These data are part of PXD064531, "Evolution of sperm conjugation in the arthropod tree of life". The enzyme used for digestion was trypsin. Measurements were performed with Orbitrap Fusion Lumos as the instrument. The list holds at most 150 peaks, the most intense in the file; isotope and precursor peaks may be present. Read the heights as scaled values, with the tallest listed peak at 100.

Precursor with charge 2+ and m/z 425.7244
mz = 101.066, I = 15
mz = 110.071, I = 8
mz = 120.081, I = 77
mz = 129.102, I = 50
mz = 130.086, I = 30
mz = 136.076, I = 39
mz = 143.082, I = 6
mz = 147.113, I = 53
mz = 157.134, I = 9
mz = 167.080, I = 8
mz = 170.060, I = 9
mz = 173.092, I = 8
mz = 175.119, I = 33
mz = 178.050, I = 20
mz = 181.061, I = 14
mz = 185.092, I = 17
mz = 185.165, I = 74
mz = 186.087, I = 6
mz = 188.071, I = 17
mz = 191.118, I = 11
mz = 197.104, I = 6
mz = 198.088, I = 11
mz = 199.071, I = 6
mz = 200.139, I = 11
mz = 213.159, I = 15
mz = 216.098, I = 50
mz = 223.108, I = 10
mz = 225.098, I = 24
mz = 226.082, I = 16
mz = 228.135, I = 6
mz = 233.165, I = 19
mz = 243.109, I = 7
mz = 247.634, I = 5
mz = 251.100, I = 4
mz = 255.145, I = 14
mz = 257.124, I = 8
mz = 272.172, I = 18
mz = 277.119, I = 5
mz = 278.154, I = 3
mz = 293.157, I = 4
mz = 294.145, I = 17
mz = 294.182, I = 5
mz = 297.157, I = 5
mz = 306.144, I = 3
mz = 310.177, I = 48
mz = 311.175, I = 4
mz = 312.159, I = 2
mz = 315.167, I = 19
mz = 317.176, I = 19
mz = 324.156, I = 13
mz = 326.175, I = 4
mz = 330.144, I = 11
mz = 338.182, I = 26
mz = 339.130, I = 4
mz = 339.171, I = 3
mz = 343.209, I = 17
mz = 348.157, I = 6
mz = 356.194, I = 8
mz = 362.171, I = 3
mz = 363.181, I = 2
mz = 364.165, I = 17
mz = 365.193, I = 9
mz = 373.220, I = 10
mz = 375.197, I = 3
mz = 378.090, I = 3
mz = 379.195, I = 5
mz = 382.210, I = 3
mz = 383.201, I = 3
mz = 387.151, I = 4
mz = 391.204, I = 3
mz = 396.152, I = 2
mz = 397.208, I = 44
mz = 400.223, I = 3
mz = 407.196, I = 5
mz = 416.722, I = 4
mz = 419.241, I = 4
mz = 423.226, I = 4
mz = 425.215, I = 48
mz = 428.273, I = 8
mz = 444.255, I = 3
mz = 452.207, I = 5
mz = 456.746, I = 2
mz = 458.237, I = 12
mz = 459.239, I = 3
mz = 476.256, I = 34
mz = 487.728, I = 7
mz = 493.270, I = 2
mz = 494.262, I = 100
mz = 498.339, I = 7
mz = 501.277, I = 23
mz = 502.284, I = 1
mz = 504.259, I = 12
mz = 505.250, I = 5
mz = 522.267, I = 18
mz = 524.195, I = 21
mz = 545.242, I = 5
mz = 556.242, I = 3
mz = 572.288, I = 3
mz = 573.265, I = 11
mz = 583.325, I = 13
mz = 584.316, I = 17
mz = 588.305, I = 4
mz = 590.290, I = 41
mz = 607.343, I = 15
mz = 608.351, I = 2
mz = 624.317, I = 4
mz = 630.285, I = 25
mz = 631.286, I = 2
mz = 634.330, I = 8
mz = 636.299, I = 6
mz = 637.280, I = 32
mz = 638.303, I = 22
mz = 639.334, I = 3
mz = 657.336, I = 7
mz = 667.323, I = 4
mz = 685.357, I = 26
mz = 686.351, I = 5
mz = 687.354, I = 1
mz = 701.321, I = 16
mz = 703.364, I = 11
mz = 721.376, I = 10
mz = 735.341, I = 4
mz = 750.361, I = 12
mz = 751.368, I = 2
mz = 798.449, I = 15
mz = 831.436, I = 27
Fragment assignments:
120.08  Imm-F
175.12  y1
233.17  a2
375.20  b3
416.72  parent-H2O^2
458.24  b4-H2O
459.24  b4-H2O iso1
476.26  b4
572.29  y5-H2O
573.27  y5-NH3
590.29  y5
685.36  y6-H2O
686.35  y6-NH3
687.35  y6-NH3 iso1
703.36  y6
Hits:
1. FLNTAER 90%
Modifications: none; Formula: C37H59N11O12; Matched intensity: 16%; Cleavages seen: 5 of 6; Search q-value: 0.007; Measured neutral mass: 849.434 Da
Likely co-fragmented peptide: QNLPSYK [z=2] - y1 147.11, b2 243.11, y2 310.18, b3 356.19, y3 397.21, y4 494.26, y5 607.34